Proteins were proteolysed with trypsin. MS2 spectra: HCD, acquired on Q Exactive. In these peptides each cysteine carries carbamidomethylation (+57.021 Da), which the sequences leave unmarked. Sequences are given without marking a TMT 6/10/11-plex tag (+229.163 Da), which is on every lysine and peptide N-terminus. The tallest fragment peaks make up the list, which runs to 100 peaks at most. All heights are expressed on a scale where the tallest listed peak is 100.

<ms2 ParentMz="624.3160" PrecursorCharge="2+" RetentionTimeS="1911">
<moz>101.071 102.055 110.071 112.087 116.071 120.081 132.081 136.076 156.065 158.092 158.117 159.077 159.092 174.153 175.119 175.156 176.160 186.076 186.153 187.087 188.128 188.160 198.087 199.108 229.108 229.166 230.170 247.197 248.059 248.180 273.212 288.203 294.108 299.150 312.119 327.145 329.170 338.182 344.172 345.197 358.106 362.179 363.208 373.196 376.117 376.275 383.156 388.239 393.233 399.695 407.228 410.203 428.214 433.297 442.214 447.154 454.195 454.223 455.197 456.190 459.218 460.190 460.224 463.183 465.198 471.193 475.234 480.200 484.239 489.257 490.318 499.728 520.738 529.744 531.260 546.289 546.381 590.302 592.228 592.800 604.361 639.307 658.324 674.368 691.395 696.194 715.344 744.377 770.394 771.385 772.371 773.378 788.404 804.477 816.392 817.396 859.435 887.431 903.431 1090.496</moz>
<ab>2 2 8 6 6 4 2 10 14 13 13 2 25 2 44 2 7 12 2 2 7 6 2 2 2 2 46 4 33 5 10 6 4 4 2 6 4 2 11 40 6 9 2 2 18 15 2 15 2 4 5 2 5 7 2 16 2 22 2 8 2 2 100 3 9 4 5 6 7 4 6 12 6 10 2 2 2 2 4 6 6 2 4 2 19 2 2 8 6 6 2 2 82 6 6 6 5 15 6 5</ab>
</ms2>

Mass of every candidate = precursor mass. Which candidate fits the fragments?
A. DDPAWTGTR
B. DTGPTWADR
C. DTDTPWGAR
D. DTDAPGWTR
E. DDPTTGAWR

E - DDPTTGAWR.

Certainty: confident
Fragment ions:
  112.09 imm. R-17
  158.09 y1-17
  159.08 int TG
  159.09 imm. W
  175.12 y1
  199.11 int PT
  230.17 intact tag
  344.17 y2-17
  345.20 b1
  428.21 int PTTGA
  442.21 b2-18
  460.22 b2
  489.26 y4
  590.30 y5
  658.32 b4
  770.39 y7-18
  771.39 y7-17
  788.40 y7
  816.39 b6
  859.44 a7
  887.43 b7
  903.43 y8